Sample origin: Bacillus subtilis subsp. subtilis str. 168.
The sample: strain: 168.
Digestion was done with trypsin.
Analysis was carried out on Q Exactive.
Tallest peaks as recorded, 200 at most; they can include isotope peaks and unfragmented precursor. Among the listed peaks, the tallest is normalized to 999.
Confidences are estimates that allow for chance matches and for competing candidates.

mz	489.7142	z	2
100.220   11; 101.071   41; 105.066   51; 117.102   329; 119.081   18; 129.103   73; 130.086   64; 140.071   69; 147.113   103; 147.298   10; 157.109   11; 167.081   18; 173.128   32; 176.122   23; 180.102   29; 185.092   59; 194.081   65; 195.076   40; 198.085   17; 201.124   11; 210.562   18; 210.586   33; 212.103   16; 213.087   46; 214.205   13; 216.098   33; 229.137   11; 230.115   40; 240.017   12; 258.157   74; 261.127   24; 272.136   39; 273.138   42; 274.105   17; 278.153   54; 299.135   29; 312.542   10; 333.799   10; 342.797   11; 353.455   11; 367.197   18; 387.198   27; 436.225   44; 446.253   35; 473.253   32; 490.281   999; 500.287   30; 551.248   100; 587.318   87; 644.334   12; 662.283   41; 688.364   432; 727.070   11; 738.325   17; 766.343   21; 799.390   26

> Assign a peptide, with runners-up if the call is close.
(pyro)-QTSQDGTMK
Confidence in the match: 0.99

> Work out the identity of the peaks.
147.11 (y_1), 278.15 (y_2), 436.23 (y_4), 551.25 (y_5), 766.34 (y_7), 213.09 (b_2), 129.10 (y_1-H2O), 130.09 (y_1-NH3), 261.13 (y_2-NH3), 662.28 (y_6-NH3), 195.08 (b_2-H2O), 185.09 (a_2), 274.11 (int. DGT), 101.07 (imm. Q)

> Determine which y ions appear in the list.
y1, y2, y4, y5 and y7.